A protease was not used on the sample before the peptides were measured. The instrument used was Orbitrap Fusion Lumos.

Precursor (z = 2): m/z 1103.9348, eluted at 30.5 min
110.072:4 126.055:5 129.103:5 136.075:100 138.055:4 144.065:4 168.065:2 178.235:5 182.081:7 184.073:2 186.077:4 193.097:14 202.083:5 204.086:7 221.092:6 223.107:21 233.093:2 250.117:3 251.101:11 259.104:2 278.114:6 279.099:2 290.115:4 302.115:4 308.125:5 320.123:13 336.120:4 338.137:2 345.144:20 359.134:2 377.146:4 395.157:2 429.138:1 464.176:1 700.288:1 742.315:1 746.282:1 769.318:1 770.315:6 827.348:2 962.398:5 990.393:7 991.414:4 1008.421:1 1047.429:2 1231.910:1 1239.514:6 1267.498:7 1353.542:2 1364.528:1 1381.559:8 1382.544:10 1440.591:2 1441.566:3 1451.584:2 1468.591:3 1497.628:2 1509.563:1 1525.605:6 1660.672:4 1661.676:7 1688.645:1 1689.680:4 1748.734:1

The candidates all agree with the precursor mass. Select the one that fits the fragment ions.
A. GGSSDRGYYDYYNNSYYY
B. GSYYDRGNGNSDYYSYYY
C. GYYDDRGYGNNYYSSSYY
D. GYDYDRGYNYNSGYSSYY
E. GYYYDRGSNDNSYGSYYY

It's D: GYDYDRGYNYNSGYSSYY.

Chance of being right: 0.99
Annotated peaks: 136.075 Imm-Y, 182.081 y1+, 184.073 NS-H2O internal, 193.097 a2+, 202.083 NS internal, 221.092 b2+, 223.107 YS-CO internal, 233.093 YS-H2O internal, 250.117 YN-CO internal, 251.101 YS internal, 259.104 NSG internal, 278.114 YN internal, 279.099 YD internal, 308.125 a3+, 320.123 YSS-H2O internal, 336.120 b3+, 338.137 YSS internal, 345.144 y2+, 395.157 SGYS internal, 742.315 a6+, 770.315 b6+, 827.348 b7+, 962.398 a8+, 990.393 b8+, 1239.514 a10+, 1267.498 b10+, 1353.542 a11+, 1364.528 b11-NH3+, 1381.559 b11+, 1440.591 a12+, 1468.591 b12+, 1525.605 b13+, 1660.672 a14+, 1661.676 a14+ iso1, 1688.645 b14+